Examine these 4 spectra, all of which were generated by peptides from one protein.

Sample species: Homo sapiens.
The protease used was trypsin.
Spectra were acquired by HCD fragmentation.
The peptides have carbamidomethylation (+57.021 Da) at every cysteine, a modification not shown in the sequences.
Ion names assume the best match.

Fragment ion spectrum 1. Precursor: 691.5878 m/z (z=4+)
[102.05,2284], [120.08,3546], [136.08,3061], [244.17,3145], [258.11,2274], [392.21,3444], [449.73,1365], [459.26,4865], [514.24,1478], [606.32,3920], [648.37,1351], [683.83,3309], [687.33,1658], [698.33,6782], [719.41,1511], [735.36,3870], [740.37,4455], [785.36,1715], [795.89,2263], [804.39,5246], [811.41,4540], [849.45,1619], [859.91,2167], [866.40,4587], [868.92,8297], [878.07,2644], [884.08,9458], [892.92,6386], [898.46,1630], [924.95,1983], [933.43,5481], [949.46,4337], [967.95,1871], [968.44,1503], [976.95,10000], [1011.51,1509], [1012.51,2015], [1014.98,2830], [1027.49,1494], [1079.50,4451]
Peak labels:
y2 244.17
y5 459.26
y6 606.32
y7 735.36
y8 866.40
y12²⁺ 683.83
y13²⁺ 740.37
y14²⁺ 804.39
y15²⁺ 868.92
y16²⁺ 933.43
y17²⁺ 976.95
y23³⁺ 884.08
b6 698.33
b7 811.41
b8 898.46
b8²⁺ 449.73
b9 1027.49
b9²⁺ 514.24
b15²⁺ 892.92
b16²⁺ 949.46
b17²⁺ 1014.98
b18²⁺ 1079.50
y14-NH3²⁺ 795.89
y15-H2O²⁺ 859.91
y17-H2O²⁺ 967.95
y17-NH3²⁺ 968.44
precursor-NH3⁴⁺ 687.33
EQ internal 258.11
imm. E 102.05
imm. F 120.08
imm. Y 136.08
Peptide call: IPKDDELSEEQISHYLMEFGGTPK
Confidence in the match: confident, 99%
Other candidates: -

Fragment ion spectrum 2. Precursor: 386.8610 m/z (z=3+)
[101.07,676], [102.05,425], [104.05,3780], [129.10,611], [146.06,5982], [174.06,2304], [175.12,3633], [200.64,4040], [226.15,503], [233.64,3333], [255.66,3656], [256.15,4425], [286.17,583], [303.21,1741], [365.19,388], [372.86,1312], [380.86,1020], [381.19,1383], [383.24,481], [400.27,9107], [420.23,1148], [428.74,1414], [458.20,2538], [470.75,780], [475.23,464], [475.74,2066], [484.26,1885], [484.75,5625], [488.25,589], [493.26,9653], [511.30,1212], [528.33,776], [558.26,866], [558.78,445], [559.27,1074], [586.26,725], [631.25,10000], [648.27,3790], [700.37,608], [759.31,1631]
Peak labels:
y1 175.12
y2 303.21
y3 400.27
y3²⁺ 200.64
y4 528.33
y6 700.37
y7²⁺ 428.74
y8²⁺ 493.26
b1 174.06
b5 631.25
b6 759.31
y3-NH3 383.24
y4-NH3 511.30
y4-NH3²⁺ 256.15
y7-NH3²⁺ 420.23
y8-H2O²⁺ 484.26
y8-NH3²⁺ 484.75
a1 146.06
precursor-H2O³⁺ 380.86
precursor-NH3³⁺ 381.19
PK internal 226.15
ERGD internal 458.20
imm. Q 101.07
imm. E 102.05
imm. M 104.05
Peptide call: (+42.01)-MERGDQPKR
Confidence in the match: confident, 99%
Other candidates: -

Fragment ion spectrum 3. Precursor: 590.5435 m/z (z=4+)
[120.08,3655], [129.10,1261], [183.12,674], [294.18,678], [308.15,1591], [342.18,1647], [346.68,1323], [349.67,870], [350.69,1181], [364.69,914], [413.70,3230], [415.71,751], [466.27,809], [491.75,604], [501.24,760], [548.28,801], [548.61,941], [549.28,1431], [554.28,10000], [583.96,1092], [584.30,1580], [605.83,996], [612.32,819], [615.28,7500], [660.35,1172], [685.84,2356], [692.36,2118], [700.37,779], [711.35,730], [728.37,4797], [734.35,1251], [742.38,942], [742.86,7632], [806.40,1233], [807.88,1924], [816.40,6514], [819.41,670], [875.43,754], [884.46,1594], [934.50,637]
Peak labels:
y2 294.18
y4 466.27
y6 692.36
y6²⁺ 346.68
y7 806.40
y8 934.50
y9²⁺ 549.28
y10²⁺ 605.83
y11²⁺ 685.84
y12²⁺ 742.86
y13²⁺ 816.40
b4 501.24
b5 615.28
b5²⁺ 308.15
b6 728.37
b6²⁺ 364.69
b7 875.43
y1-H2O 129.10
y12-NH3²⁺ 734.35
y13-NH3²⁺ 807.88
b6-NH3 711.35
a6 700.37
imm. F 120.08
Peptide call: TRNENIFNCLYKNPEATFK
Confidence in the match: confident, 99%
Other candidates: -

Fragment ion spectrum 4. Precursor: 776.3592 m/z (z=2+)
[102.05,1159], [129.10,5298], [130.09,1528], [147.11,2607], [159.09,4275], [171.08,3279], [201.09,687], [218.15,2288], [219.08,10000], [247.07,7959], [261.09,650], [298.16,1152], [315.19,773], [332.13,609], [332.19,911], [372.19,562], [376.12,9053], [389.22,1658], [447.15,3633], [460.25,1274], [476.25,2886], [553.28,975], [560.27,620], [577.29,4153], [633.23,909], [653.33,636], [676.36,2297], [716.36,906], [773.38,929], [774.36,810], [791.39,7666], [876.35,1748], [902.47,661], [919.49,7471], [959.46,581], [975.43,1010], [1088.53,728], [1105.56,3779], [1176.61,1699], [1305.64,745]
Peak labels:
y1 147.11
y2 218.15
y3 332.19
y4 389.22
y5 476.25
y6 577.29
y7 676.36
y8 791.39
y9 919.49
y9²⁺ 460.25
y10 1105.56
y10²⁺ 553.28
y11 1176.61
y12 1305.64
y12²⁺ 653.33
b2 247.07
b3 376.12
b4 447.15
b5 633.23
b7 876.35
b8 975.43
y1-H2O 129.10
y1-NH3 130.09
y4-NH3 372.19
y6-NH3 560.27
y8-H2O 773.38
y8-NH3 774.36
y9-NH3 902.47
a2 219.08
EA internal 201.09
ME internal 261.09
MEA internal 332.13
imm. E 102.05
imm. W 159.09
Peptide call: DMEAWKDVTSGNAK
Confidence in the match: confident, 99%
Other candidates: -

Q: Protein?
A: S-acyl fatty acid synthase thioesterase, medium chain (OLAH, Q9NV23).

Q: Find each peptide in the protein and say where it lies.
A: MERGDQPKR (1-9), TRNENIFNCLYKNPEATFK (10-28), IPKDDELSEEQISHYLMEFGGTPK (141-164), DMEAWKDVTSGNAK (216-229).

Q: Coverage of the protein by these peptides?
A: Out of 265 residues, 66; that is 25%.